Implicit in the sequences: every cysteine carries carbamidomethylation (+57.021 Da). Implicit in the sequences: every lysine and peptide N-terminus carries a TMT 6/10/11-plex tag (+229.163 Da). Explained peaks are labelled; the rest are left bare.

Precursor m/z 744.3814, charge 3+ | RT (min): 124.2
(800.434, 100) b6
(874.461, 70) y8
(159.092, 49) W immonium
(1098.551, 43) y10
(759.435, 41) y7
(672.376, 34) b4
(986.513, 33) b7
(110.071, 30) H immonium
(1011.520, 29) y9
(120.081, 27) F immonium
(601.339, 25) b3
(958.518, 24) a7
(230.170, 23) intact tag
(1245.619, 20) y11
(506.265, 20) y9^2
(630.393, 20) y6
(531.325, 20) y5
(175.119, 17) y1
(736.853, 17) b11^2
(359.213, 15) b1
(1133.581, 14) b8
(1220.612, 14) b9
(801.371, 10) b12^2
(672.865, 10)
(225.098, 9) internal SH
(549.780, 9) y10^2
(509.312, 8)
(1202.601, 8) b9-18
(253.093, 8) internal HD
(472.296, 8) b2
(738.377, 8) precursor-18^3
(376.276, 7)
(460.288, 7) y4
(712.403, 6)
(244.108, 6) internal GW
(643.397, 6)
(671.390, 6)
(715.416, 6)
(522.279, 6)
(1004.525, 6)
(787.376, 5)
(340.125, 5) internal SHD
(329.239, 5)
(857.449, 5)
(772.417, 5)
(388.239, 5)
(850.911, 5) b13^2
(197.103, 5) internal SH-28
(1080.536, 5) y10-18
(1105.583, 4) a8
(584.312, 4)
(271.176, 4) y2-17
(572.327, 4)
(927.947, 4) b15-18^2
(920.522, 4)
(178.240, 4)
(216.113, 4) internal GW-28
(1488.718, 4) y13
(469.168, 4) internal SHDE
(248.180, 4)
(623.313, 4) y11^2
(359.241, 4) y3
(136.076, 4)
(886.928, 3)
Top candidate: ELEAAGWFSHDEVATALR, 99%
Molecular formula: C97[13C]4H152N25[15N]O31
Calculated monoisotopic mass: 2230.1221 Da
Precursor error: +0.1 ppm
Intensity explained: 88%
Cleavages seen: 16 of 17
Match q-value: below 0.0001
Order not fixed by the main ion series: A16-L17

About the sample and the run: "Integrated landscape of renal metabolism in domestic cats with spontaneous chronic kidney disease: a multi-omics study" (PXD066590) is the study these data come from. Sampled organism(s): Felis catus. The sample: material: kidney medulla. Protease for the digest: trypsin. Data were collected on Orbitrap Fusion Lumos.